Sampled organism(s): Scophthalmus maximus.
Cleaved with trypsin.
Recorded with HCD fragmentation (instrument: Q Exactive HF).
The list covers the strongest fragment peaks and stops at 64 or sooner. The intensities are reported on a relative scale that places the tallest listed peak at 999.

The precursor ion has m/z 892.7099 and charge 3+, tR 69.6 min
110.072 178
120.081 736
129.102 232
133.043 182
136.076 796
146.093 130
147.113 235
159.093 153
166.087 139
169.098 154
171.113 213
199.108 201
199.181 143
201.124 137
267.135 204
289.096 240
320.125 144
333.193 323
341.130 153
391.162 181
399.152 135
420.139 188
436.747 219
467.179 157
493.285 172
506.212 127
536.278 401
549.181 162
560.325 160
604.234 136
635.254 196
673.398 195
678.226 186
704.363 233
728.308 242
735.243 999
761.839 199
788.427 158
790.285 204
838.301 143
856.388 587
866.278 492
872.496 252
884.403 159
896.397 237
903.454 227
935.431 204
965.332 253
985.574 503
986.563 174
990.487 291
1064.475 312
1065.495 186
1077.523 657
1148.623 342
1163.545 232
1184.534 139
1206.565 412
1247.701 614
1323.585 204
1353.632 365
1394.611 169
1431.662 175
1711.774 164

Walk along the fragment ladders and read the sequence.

Precursor (3+) at m/z 892.7099: neutral mass 2675.108 Da.

Take water plus a proton (19.018) as the start and read the y series from the C-terminus:
y1 147.113: +128.095 = K
y2 333.193: +186.080 = W
y 560.325: +227.132 = possibly A + R, or L/I + N, or Q + V (order not shown)
y 673.398: +113.073 = L/I
y 788.427: +115.029 = D
y 903.454: +115.027 = D
y 990.487: +87.033 = S
y 1077.523: +87.036 = S
y 1206.565: +129.042 = E
y 1353.632: +147.067 = F
y 1711.774: +358.142 = a gap (residues unknown)
MH+ exceeds the last y ion by 964.34, corresponding to a gap (residues unknown)

b series from the N-terminal end, starting value H+ (1.007):
b2 289.096: +288.089 = possibly C(+57.02) + Q (order not shown)
b3 420.139: +131.043 = M
b4 549.181: +129.042 = E
b5 678.226: +129.045 = E
b6 735.243: +57.017 = G
b7 866.278: +131.035 = M

Across the two ladders, b 866.278 to the complement of y 1711.774: 99.07 = V

Sequence with mass gaps: [288.089 Da]MEEGMV[358.142 Da]FESSDDL[227.132 Da]WK. Leu and Ile weigh the same, so both are written L.

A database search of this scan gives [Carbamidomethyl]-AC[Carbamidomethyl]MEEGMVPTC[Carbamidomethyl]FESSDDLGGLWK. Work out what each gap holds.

Gap 288.089 -> [Carbamidomethyl]-AC[Carbamidomethyl] (288.089)
Gap 358.142 -> PTC[Carbamidomethyl] (358.131)
Gap 227.132 -> GGL (227.127)
Peptide mass: 2675.101 Da (calculated).

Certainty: probable, 90%
Assignments: y1 = 147.11, y2 = 333.19, y5 = 560.33, y6 = 673.40, y7 = 788.43, y8 = 903.45, y9 = 990.49, y10 = 1077.52, y11 = 1206.57, y12 = 1353.63, y15 = 1711.77, y15^2 = 856.39, y19^2 = 1064.48, b2 = 289.10, b3 = 420.14, b4 = 549.18, b5 = 678.23, b6 = 735.24, b7 = 866.28, y1-H2O = 129.10, internal-LG = 171.11, internal-PT = 199.11, internal-PTC[Carbamidomethyl]FE = 635.25, immonium F = 120.08, immonium C(cam) = 133.04, immonium W = 159.09